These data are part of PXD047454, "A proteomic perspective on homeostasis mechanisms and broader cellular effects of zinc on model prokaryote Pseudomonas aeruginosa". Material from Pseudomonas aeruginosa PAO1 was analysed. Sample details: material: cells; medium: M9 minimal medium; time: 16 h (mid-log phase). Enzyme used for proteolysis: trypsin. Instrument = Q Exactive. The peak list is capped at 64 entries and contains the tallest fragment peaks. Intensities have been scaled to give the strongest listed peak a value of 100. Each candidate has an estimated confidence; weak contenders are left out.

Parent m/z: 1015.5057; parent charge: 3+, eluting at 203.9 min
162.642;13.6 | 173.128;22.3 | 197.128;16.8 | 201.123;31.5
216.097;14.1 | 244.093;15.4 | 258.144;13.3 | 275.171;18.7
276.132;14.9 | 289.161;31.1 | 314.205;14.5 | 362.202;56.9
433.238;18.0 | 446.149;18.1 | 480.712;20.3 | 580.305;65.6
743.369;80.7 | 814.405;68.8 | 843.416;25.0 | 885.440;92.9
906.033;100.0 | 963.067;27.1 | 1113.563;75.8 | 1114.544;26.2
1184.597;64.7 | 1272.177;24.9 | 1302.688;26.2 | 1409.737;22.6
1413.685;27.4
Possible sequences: {"TVLEM[Oxidation]TGLLTNLSDQDLADIAAYFASQK": "90%"}
Molecular formula: C133H214N32O47S
Calculated monoisotopic mass: 3043.5060 Da
Share of listed intensity explained: 72%
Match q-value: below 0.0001
Source protein: Cytochrome c4 (cc4, P00106)
Position in protein: 73-100
Protein's organism: Pseudomonas aeruginosa
Peak assignments:
885.440 y8
743.369 y6
1113.563 y10
814.405 y7
580.305 y5
1184.597 y11
362.202 y3
201.123 b2
1413.685 y26-H2O^2+
1302.688 b12
843.416 b8-H2O
173.128 a2
275.171 y2
446.149 int(SDQD)
433.238 y4
244.093 int(DQ)
314.205 b3
216.097 int(TN)
258.144 y2-NH3